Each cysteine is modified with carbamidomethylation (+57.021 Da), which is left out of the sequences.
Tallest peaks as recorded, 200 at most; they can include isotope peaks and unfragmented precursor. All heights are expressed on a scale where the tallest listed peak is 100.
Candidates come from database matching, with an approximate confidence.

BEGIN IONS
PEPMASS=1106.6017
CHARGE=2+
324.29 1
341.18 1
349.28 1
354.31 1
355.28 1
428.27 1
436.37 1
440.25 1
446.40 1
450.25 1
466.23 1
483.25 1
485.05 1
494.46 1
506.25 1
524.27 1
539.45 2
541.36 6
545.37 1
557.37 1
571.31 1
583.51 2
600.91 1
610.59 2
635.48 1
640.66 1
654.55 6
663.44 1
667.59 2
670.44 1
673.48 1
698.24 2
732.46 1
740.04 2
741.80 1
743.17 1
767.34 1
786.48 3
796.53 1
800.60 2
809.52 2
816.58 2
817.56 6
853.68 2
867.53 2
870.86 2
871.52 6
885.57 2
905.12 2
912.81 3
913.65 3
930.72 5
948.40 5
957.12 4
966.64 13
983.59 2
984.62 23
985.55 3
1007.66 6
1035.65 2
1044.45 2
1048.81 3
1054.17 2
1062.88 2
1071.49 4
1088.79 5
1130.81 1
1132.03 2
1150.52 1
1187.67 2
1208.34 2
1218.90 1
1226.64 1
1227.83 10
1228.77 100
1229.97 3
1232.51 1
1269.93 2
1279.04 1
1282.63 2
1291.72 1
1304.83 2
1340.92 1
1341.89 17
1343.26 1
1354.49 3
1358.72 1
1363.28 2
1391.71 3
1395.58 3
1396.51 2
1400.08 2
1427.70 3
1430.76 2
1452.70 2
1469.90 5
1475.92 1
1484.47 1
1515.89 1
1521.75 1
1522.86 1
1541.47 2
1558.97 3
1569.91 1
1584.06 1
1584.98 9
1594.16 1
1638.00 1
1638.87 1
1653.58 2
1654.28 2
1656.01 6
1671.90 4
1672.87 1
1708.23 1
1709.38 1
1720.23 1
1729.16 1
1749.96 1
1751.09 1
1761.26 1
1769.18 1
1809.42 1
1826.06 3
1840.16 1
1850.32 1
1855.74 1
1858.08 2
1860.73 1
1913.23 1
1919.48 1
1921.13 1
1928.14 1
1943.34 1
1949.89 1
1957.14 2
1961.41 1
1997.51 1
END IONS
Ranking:
1) VVTSGLADQLPSNLYIGEVTK(+8) 99%
Mass error: +0.5 ppm | Share of listed intensity explained: 60% | Source protein: Cell shape-determining protein MreC (mreC, A0A0H3KD55) | Protein positions: 216-236 | Neutral mass: 2211.189 Da | Order taken from the database: G5-L6, P11-N13, G17-E18, T20-K21
Peak annotations:
541.36 y5+
654.55 y6+
800.60 y7-NH3+
817.56 y7+
853.68 b9-H2O+
871.52 b9+
930.72 y8+
957.12 y18++
966.64 b10-H2O+
984.62 b10+
985.55 b10+ isotope
1007.66 y19++
1228.77 y11+
1229.97 y11+ isotope
1282.63 b13+
1341.89 y12+
1469.90 y13+
1558.97 b15+
1584.98 y14+
1656.01 y15+
1671.90 b16+
1672.87 b16+ isotope
1826.06 y17+
1858.08 b18+
1957.14 b19+

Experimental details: The sample derives from Staphylococcus aureus subsp. aureus str. Newman. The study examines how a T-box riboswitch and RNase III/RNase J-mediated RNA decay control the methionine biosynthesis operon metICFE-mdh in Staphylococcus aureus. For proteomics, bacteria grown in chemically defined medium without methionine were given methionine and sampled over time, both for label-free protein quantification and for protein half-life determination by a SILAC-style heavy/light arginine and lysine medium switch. The sample: strain: Newman; material: cells; medium: chemically defined medium without methionine; treatment: methionine addition after methionine deprivation; dose: 10 mM methionine. Enzyme: trypsin. The fragment scans are low resolution (about ±0.5 m/z).